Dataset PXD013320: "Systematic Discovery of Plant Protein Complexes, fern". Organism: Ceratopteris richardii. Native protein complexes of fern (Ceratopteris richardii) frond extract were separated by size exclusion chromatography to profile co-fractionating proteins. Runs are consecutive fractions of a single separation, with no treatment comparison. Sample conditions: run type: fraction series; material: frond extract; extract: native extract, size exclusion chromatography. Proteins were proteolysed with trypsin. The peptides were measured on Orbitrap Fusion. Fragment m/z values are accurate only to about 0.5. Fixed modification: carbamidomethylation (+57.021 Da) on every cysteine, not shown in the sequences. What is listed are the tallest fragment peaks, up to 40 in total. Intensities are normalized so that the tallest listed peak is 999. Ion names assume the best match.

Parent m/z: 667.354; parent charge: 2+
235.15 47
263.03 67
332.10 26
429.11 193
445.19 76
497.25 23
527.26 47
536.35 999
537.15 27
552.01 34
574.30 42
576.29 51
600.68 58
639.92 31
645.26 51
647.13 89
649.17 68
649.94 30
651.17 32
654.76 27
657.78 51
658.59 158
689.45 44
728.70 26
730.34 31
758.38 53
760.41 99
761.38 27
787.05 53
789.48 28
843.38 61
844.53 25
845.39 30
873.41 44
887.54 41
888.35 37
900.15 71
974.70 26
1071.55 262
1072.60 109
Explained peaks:
| m/z | ion |
|---|---|
| 235.15 | a2 |
| 263.03 | b2 |
| 536.35 | y10^2 |
| 574.30 | b5 |
| 576.29 | y5 |
| 645.26 | b6 |
| 658.59 | prec-H2O^2 |
| 689.45 | y6 |
| 758.38 | b7 |
| 760.41 | y7 |
| 761.38 | y7 iso1 |
| 845.39 | a8 |
| 1071.55 | y10 |
| 1072.60 | y10 iso1 |
Best hit: VYPTLALDENAK
Confidence in the match: confident, 99%
Mods: none | Molecular formula: C60H96N14O20 | Monoisotopic mass: 1332.6925 Da | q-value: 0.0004 | Protein match: Beta-fructofuranosidase (KP509_20G018500, A0A8T2SHB2) | Residues the ladder does not order: V1-Y2, P3-L5, D8-K12